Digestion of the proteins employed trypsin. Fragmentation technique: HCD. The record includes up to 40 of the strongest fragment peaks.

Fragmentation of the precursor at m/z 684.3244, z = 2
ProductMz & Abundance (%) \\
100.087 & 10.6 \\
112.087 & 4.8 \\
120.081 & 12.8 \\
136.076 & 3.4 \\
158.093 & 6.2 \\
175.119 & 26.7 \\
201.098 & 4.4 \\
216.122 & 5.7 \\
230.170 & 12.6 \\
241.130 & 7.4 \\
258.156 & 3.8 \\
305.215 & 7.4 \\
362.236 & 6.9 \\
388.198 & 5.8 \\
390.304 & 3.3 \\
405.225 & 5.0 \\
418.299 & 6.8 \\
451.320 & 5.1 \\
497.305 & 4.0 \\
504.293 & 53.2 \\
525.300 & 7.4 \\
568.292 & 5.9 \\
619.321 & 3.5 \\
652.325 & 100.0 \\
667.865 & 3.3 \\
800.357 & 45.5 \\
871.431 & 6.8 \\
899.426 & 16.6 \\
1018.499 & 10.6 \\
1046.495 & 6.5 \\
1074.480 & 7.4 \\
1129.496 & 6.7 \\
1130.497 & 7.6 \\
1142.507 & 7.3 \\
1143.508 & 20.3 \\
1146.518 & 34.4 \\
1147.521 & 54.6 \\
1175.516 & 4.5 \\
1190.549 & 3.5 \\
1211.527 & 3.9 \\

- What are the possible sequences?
  (+304.21)-GYC(+57.02)DVFM(+15.99)R, near certain, 99%

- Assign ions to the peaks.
  652.325 is prec-64^2+, 504.293 is y4-64, 800.357 is b4, 175.119 is y1, 899.426 is b5, 120.081 is immonium F, 1018.499 is a6, 525.300 is b2, 305.215 is tag ion, 362.236 is b1, 871.431 is a5, 1046.495 is b6, 158.093 is y1-17, 568.292 is y4, 405.225 is y3-64, 112.087 is immonium R-17, 1175.516 is b7-18, 497.305 is a2, 258.156 is y2-64, 619.321 is y5-64, 136.076 is immonium Y